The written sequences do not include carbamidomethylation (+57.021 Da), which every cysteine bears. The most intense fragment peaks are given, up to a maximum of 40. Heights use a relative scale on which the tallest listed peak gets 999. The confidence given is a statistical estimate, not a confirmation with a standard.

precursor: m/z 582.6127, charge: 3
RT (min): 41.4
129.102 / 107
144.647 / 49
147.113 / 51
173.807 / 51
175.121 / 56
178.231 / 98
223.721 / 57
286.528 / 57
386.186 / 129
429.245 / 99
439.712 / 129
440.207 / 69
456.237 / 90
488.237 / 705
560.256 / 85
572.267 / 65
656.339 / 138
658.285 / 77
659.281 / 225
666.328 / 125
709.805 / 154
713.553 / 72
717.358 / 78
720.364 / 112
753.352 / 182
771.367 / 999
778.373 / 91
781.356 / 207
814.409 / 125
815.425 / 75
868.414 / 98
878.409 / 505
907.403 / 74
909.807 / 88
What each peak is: 147.11 -> y1+ +K | 666.33 -> y6+ | 781.36 -> y7+ +D | 878.41 -> y8+ +P | 439.71 -> y8++ | 488.24 -> y9++ +P | 656.34 -> b6+ | 771.37 -> b7+ +D | 386.19 -> b7++ | 868.41 -> b8+ +P | 129.10 -> y1-H2O+ | 717.36 -> y7-CH4SO+ | 814.41 -> y8-CH4SO+ | 456.24 -> y9-CH4SO++ | 753.35 -> b7-H2O+ | 560.26 -> b11-H2O++
Peptide call: LAREGEDPPDGFM(ox)APK
How sure: good
Other contenders: -
Mods: oxidation on M13
Elemental formula: C75H116N20O26S
Precursor error: +4.1 ppm
Explained intensity: 71%
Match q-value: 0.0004

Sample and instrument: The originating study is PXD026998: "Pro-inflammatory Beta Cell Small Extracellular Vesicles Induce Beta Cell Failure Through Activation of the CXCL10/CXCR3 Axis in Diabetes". The sample material stems from Mus musculus. Sample details: strain: MIN6; material: small extracellular vesicles from beta cells; treatment: pro-inflammatory cytokines. The proteins were cleaved with trypsin. Setup: Orbitrap Fusion Lumos, HCD.